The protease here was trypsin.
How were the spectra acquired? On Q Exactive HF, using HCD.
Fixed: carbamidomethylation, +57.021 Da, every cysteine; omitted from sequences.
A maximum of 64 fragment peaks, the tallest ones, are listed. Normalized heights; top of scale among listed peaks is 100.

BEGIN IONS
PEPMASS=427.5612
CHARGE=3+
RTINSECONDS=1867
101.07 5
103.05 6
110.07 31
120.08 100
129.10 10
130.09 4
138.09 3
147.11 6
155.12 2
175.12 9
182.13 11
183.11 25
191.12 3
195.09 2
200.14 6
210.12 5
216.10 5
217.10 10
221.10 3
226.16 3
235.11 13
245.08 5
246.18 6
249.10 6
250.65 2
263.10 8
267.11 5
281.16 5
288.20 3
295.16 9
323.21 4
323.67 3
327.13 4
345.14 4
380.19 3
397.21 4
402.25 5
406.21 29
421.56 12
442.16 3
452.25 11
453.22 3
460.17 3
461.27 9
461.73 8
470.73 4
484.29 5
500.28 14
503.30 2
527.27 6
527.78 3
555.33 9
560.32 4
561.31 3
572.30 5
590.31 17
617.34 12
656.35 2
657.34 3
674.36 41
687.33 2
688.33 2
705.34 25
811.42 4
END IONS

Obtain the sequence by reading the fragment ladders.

The 3+ precursor at m/z 427.5612 corresponds to a neutral mass of 1279.662 Da.

y series, C-terminal residue first, counted from water plus a proton (19.018):
y1 175.12: +156.10 = R
y2 288.20: +113.08 = L/I
y3 402.25: +114.05 = N
y4 503.30: +101.05 = T
y5 560.32: +57.02 = G
y6 617.34: +57.02 = G
y7 674.36: +57.02 = G
y8 811.42: +137.06 = H
Intact peptide (MH+) less the final y ion: 469.25 = a gap, left open

Sequence with mass gaps: <469.25>HGGGTNLR. Mass does not tell L from I, so L stands for either.

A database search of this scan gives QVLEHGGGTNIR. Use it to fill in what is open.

- QVLE: calculated 469.254, observed 469.25
Whole peptide: calculated 1279.663 Da, measured 1279.662.

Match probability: 99%
Peak assignments: 674.36: y7, 110.07: imm(H), 406.21: y8++, 421.56: p-H2O+++, 617.34: y6, 452.25: b4-H2O, 175.12: y1, 295.16: b5-H2O++, 461.73: y9-H2O++, 200.14: a2, 210.12: b2-H2O, 402.25: y3, 101.07: a1, 216.10: internal GGT, 560.32: y5, 470.73: y9++, 811.42: y8, 397.21: y8-H2O++, 323.21: b3-H2O, 380.19: internal LEH, 288.20: y2, 657.34: y7-NH3, 323.67: b6-H2O++, 656.35: y7-H2O, 503.30: y4